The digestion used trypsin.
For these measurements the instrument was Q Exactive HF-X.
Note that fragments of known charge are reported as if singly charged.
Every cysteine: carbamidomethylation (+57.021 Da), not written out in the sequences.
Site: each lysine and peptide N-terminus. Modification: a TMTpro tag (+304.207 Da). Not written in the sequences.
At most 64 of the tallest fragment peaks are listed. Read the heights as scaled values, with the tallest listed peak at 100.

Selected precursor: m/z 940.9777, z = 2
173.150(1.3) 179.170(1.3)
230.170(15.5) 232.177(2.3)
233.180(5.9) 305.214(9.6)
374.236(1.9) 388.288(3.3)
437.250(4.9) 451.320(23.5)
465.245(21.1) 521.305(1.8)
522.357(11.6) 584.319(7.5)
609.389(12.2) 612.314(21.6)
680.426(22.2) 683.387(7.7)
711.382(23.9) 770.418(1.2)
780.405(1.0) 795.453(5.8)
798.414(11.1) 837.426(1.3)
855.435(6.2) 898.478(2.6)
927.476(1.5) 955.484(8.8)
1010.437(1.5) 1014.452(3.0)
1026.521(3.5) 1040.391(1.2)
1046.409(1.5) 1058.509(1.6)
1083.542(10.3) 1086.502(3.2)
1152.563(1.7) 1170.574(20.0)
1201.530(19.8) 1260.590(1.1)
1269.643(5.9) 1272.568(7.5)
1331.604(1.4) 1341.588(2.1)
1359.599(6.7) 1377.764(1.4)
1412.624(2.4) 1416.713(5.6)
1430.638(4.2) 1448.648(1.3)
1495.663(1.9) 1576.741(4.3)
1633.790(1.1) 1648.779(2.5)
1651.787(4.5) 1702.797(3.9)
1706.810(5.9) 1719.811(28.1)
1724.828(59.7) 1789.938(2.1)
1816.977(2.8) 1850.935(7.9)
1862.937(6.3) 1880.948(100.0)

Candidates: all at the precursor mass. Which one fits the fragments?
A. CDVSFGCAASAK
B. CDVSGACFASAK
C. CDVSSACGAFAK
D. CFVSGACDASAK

D, i.e. CFVSGACDASAK. b and y ions matched to peaks: 10 for A, 10 for B, 6 for C and 21 for D.

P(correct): 99%
Peak labels:
305.214,tag ion
437.250,a1
451.320,y1
465.245,b1
522.357,y2
584.319,a2
609.389,y3
612.314,b2
680.426,y4
683.387,a3
711.382,b3
770.418,a4
780.405,b4-H2O
795.453,y5
798.414,b4
837.426,b5-H2O
855.435,b5
955.484,y6
1026.521,y7
1058.509,a7
1083.542,y8
1086.502,b7
1152.563,y9-H2O
1170.574,y9
1201.530,b8
1269.643,y10
1272.568,b9
1331.604,a10
1341.588,b10-H2O
1359.599,b10
1412.624,b11-H2O
1416.713,y11
1430.638,b11
1880.948,p